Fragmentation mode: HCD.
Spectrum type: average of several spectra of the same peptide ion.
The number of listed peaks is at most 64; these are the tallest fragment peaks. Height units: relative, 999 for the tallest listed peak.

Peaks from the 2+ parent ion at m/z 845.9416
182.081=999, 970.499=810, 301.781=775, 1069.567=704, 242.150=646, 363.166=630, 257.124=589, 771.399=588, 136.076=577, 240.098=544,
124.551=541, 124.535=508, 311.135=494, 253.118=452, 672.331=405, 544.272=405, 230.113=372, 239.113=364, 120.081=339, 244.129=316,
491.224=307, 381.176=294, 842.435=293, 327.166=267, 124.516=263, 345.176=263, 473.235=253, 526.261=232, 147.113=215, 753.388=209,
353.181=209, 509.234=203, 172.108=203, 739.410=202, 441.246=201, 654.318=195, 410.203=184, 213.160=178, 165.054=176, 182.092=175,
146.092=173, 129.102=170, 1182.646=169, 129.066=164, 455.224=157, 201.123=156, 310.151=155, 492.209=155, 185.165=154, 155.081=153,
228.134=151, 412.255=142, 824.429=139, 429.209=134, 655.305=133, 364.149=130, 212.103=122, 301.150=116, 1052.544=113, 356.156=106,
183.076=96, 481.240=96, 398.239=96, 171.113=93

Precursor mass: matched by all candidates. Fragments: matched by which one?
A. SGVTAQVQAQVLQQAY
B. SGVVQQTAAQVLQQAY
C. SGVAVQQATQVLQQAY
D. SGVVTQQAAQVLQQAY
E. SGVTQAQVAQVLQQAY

SGVTQAQVAQVLQQAY, option E. The number of matched b and y ions is 12 for A, 10 for B, 9 for C, 10 for D and 14 for E.

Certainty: firm
Matched peaks: 182.08 -> y1 | 970.50 -> b10 | 1069.57 -> b11 | 242.15 -> internal-LQ | 363.17 -> y3-H2O | 257.12 -> internal-QQ | 771.40 -> b8 | 136.08 -> imm(Y) | 253.12 -> y2 | 672.33 -> b7 | 544.27 -> b6 | 230.11 -> internal-TQ | 244.13 -> b3 | 491.22 -> y4-H2O | 381.18 -> y3 | 842.44 -> b9 | 327.17 -> b4-H2O | 345.18 -> b4 | 473.24 -> b5 | 526.26 -> b6-H2O | 753.39 -> b8-H2O | 509.23 -> y4 | 441.25 -> internal-LQQA | 654.32 -> b7-H2O | 213.16 -> internal-VL | 1182.65 -> b12 | 455.22 -> b5-H2O | 201.12 -> internal-VT | 492.21 -> y4-NH3 | 185.17 -> internal-VL-CO | 228.13 -> internal-QV | 412.26 -> internal-AQVL | 824.43 -> b9-H2O | 429.21 -> internal-TQAQ | 655.31 -> b7-NH3 | 364.15 -> y3-NH3 | 212.10 -> internal-TQ-H2O | 301.15 -> internal-TQA | 1052.54 -> b11-NH3 | 398.24 -> internal-VAQV | 171.11 -> internal-VA